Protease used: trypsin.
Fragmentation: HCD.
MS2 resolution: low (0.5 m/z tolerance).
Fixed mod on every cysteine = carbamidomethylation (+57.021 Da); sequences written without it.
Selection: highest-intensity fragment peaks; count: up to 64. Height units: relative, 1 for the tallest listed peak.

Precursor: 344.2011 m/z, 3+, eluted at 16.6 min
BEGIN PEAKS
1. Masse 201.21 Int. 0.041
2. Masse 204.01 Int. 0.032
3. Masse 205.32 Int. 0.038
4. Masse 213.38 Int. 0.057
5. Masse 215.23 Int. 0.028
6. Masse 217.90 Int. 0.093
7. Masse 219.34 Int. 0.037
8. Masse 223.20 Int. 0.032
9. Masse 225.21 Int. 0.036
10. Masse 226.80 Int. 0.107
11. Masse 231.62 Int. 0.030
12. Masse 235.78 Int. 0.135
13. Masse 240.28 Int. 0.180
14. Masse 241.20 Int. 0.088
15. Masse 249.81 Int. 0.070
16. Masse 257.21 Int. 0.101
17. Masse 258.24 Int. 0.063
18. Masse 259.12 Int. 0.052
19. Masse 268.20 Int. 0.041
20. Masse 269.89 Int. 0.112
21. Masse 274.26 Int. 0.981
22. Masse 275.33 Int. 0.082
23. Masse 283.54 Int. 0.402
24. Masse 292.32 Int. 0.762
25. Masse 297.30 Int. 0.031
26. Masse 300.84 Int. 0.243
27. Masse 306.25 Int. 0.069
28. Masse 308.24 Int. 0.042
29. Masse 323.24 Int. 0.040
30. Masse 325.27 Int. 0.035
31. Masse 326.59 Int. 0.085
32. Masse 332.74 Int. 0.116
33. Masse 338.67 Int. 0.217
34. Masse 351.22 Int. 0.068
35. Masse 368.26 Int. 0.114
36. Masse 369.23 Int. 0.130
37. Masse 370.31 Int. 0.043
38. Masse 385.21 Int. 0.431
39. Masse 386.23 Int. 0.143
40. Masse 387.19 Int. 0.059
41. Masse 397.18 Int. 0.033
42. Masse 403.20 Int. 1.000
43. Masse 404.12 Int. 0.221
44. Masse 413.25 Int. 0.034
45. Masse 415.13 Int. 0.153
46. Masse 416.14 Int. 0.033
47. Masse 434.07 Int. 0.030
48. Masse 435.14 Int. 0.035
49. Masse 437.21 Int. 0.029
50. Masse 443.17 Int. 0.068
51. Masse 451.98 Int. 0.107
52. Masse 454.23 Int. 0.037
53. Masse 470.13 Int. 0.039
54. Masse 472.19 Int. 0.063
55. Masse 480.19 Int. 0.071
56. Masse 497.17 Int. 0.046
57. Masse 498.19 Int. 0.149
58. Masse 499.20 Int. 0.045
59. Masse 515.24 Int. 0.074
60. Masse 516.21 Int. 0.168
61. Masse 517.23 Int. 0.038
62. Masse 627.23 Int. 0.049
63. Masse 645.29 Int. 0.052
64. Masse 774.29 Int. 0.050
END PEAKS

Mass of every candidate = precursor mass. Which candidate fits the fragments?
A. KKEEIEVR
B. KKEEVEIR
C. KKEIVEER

KKEEIEVR, candidate A. Ion types: b and y; matched: 11 for A, 9 for B and 8 for C.

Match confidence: 99%
Explained peaks: b2 (257.21); y2 (274.26); y5++ (323.24); b3-H2O (368.26); b3-NH3 (369.23); b3-NH3 isotope (370.31); y3-H2O (385.21); y3 (403.20); y3 isotope (404.12); y7++ (451.98); b4 (515.24); y4 (516.21); y4 isotope (517.23); y5 (645.29)